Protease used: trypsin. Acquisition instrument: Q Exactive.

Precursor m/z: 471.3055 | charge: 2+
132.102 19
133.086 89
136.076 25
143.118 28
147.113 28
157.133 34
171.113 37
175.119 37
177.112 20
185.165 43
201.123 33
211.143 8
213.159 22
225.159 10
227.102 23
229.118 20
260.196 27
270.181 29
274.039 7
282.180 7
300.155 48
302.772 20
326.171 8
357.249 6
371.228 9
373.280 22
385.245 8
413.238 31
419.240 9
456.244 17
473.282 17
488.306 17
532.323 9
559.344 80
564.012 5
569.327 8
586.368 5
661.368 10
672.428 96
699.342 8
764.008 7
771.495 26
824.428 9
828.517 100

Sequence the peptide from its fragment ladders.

The neutral mass is 940.596 Da for the 2+ precursor at m/z 471.3055.

y series (read from the C-terminus; start 19.018, water plus a proton):
y1 147.113: +128.095 = K
y2 260.196: +113.083 = L/I
y3 373.280: +113.084 = L/I
y4 488.306: +115.026 = a gap consistent with D
y5 559.344: +71.038 = A
y6 672.428: +113.084 = L/I
y7 771.495: +99.067 = V
y8 828.517: +57.022 = G
Remaining mass between the last y ion and MH+: 113.09 = L/I

b fragments, read from the N-terminus, starting with one proton (1.007):
b2 171.113: +170.106 = possibly A + V, or G + L/I (order not shown)
b3 270.181: +99.068 = V
b(n) 569.327: +299.146 = possibly L/I + W (order not shown)
Between the last b ion and the whole peptide (MH+ - H2O): 354.27 = a gap that this step does not resolve

Putting the steps together: LGVLA(115.026 Da)LLK. This is not a full sequence. L stands for leucine or isoleucine, which have the same mass.

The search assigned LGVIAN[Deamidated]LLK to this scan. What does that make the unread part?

N[Deamidated] weighs 115.027, for the gap of 115.026.
Total: 940.596 Da calculated, 940.596 Da from the precursor.

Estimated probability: 99%
Explained peaks: 147.113 [y1] | 260.196 [y2] | 373.280 [y3] | 488.306 [y4] | 559.344 [y5] | 672.428 [y6] | 771.495 [y7] | 828.517 [y8] | 171.113 [b2] | 270.181 [b3] | 569.327 [b6] | 143.118 [a2] | 185.165 [internal VI-CO] | 201.123 [internal N[Deamidated]L-CO] | 213.159 [internal VI] | 229.118 [internal N[Deamidated]L] | 300.155 [internal IAN[Deamidated]] | 413.238 [internal IAN[Deamidated]L]